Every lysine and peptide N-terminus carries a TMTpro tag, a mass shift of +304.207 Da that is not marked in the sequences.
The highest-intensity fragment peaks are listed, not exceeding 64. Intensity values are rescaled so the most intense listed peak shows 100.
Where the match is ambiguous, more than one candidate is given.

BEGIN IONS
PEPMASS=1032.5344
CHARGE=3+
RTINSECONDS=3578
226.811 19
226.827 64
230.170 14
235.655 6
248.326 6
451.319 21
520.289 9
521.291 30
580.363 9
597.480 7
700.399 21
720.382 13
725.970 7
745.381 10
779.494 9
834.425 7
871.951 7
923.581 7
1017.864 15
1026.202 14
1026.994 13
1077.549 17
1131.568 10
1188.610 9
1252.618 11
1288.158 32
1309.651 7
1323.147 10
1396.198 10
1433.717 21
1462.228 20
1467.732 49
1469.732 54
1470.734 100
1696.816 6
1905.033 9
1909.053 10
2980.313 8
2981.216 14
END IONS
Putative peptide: TDAQNTAAYIGNGDRAETYTGGLK
Assignment confidence: good, 90%
Competing matches: -
Modified residues: only the fixed ones; Molecular formula: C120[13C]14H213N33[15N]4O46; Calculated monoisotopic mass: 3094.5817 Da; Matched intensity: 31%; Bonds covered: 10 of 23; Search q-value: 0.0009; Residues the ladder does not order: T1-D2, T6-A8, Y9-I10, G11-D14, R15-E17, T18-Y19, T20-L23
Annotation:
ion	m/z
y22++	1288.158
b2	521.291
y10++	700.399
y1	451.319
b8	1077.549
b17++	1026.994
b4	720.382
y21++	1252.618
y19++	1131.568
b23++	1323.147
y5	779.494
y20++	1188.610
y14++	871.951
b5	834.425
b14	1696.816

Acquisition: The protein sample was treated with trypsin for digestion. MS instrument: Orbitrap Fusion Lumos.